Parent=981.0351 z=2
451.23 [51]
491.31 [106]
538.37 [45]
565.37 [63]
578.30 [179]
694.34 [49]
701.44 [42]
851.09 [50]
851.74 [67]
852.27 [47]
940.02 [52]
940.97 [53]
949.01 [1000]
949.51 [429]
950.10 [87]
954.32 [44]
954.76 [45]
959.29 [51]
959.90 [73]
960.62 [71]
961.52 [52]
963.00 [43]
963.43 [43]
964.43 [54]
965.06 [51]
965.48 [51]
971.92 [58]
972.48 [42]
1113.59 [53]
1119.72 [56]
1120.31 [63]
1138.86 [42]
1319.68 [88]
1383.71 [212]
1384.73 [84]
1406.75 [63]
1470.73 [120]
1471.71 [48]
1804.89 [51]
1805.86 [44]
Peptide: (+304.21)-WSPPEVLM(+15.99)YSK(+304.21)
Match confidence: 0.99
Explained intensity: 25% | Source protein: Tyrosine-protein kinase BTK (BTK, Q06187)
Peaks accounted for:
mz,ion
451.23,y1
491.31,b1
538.37,y2
578.30,b2
701.44,y3
971.92,precursor-H2O++
1113.59,b7
1383.71,y9
1384.73,y9 M+1
1470.73,y10
1471.71,y10 M+1

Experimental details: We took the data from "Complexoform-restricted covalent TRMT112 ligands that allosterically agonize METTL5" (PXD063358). The sample derives from Homo sapiens. The sample: strain: Ramos; material: cells; extract: streptavidin enrichment of probe-labelled proteins (protein-directed ABPP); method: TMT multiplex, MS3, Orbitrap; multiplexed conditions: DMSO or competitors FWG-1A, FWG-1B, FWG-2A, FWG-2B (50 µM, 3 h) followed by alkyne probes FWG-3A, FWG-3B, FWG-4A, FWG-4B (10 µM, 1 h); fraction: 09. Proteins were cut into peptides with trypsin. The data were collected using CID fragmentation. Fragment masses are of low resolution, good to about 0.5 m/z.